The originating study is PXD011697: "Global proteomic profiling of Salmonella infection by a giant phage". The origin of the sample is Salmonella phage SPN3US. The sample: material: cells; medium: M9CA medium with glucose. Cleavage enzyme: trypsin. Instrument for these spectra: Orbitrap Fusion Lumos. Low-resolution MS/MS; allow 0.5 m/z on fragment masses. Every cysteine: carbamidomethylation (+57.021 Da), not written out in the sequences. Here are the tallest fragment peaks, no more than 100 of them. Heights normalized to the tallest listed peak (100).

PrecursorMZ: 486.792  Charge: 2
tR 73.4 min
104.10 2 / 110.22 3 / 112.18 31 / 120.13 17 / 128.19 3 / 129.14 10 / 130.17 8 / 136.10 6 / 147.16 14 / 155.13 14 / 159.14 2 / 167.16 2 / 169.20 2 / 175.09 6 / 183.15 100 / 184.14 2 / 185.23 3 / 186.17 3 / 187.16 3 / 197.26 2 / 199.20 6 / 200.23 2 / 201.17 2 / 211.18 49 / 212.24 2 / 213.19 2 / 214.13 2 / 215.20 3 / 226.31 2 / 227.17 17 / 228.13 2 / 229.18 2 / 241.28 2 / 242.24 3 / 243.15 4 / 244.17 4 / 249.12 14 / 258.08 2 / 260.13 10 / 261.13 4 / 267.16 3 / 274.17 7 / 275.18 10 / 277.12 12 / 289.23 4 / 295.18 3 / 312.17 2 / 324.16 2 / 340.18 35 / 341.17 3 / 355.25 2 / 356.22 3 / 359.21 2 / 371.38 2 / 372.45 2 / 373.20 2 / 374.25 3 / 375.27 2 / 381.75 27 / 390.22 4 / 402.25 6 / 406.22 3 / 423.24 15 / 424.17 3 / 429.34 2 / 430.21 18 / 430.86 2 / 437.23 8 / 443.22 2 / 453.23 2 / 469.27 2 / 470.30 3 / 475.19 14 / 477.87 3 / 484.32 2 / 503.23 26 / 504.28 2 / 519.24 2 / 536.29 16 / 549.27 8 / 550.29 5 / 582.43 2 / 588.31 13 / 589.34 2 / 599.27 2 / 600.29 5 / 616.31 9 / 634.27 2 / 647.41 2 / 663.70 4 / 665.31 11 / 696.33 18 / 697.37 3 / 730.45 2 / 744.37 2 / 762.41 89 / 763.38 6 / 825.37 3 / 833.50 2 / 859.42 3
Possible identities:
* [Delta:H(2)C(2)]-IAPELYLK (confidence 80%)
Observed mass: 971.569 Da
Peaks accounted for: [(147.16, "y_1"), (260.13, "y_2"), (423.24, "y_3"), (536.29, "y_4"), (665.31, "y_5"), (762.41, "y_6"), (381.75, "y_6++"), (833.50, "y_7"), (211.18, "b_2"), (437.23, "b_4"), (129.14, "y_1-H2O"), (243.15, "y_2-NH3"), (406.22, "y_3-NH3"), (519.24, "y_4-NH3"), (647.41, "y_5-H2O"), (744.37, "y_6-H2O"), (112.18, "a_1"), (183.15, "a_2"), (136.10, "Y immonium"), (424.17, "y_3 iso1"), (763.38, "y_6 iso1")]